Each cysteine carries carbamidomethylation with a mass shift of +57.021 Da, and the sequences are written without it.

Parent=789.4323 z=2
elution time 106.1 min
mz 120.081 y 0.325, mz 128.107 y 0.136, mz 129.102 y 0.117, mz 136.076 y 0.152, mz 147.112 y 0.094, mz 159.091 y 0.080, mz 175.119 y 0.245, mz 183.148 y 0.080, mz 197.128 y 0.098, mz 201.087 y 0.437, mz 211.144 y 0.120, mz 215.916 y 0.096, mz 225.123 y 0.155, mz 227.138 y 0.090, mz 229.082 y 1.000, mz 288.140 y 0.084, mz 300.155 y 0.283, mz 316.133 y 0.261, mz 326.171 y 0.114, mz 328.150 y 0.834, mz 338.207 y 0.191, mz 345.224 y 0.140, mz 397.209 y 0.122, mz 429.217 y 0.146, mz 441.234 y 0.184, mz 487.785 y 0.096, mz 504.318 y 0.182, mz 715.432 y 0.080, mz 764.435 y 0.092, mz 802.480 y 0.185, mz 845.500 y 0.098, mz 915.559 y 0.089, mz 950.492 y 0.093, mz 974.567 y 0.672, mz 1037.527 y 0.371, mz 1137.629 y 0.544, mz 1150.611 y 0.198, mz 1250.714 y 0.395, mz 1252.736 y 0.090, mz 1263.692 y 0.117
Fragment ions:
175.119 y1 +R
764.435 y6
974.567 y8 +PI
487.785 y8^2
1137.629 y9 +Y
1250.714 y10 +I
229.082 b2 +(ac)-DA
328.150 b3 +V
441.234 b4 +I
201.087 a2
300.155 a3
183.148 PI-CO internal
211.144 PI internal
120.081 imm F
136.076 imm Y
Top hit: (ac)-DAVIYPILVEFTR (moderate)

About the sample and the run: Material from Mus musculus was analysed. Sample conditions: strain: C57BL/6; material: jejunum enterocytes. The proteins had been digested by trypsin. Frag. method: HCD.